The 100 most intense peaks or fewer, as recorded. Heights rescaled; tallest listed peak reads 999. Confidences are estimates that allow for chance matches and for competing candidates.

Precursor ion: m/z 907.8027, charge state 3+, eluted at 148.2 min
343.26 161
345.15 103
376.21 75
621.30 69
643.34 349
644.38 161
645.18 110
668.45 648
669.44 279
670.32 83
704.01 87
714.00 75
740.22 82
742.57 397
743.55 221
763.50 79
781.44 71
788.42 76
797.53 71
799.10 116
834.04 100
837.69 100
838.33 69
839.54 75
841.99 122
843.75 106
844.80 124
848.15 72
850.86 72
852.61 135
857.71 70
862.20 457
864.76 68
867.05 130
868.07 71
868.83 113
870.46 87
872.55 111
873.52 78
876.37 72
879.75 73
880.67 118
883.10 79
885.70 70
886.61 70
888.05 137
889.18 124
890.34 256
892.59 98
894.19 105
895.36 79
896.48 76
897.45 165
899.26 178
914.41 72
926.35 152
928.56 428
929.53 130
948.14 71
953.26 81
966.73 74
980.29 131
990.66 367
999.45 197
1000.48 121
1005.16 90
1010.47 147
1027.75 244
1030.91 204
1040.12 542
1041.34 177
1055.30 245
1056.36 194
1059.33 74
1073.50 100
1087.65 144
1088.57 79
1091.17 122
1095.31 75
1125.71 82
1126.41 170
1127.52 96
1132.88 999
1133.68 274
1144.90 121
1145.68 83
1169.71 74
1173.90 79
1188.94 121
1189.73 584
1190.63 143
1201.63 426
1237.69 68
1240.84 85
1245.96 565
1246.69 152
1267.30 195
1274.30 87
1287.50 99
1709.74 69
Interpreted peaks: y3 at 345.15, y6 at 643.34, y7 at 742.57, y8 at 928.56, y9 at 999.45, y18++ at 1027.75, b1 at 343.26, b4 at 668.45, b12++ at 797.53, b13++ at 862.20, b14++ at 897.45, b15++ at 990.66, b16++ at 1040.12, b18++ at 1132.88, b19++ at 1188.94, b20++ at 1245.96, b21++ at 1274.30, b12-H2O++ at 788.42, y6 isotope at 644.38, b4 isotope at 669.44, y7 isotope at 743.55, y8 isotope at 929.53, y9 isotope at 1000.48
Best candidate: [TMT6plex]-LPEVPPSEEEEQEAWVNALLGR [high, 90%]
Formula: C118[13C]4H190N29[15N]O40
Monoisotopic mass: 2720.3860 Da
Explained intensity: 43%
Backbone bonds with an ion: 11 of 21
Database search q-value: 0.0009
Protein's organism: Homo sapiens
Neutral mass: 2720.386 Da
Order not shown by the fragments: P2-V4, P5-Q12, N17-A18

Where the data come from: The sample derives from Homo sapiens. Recorded for this sample: fraction: 2. The protease here was trypsin. Instrument: Orbitrap Fusion Lumos; fragmentation: CID. Fragment m/z values are accurate only to about 0.5.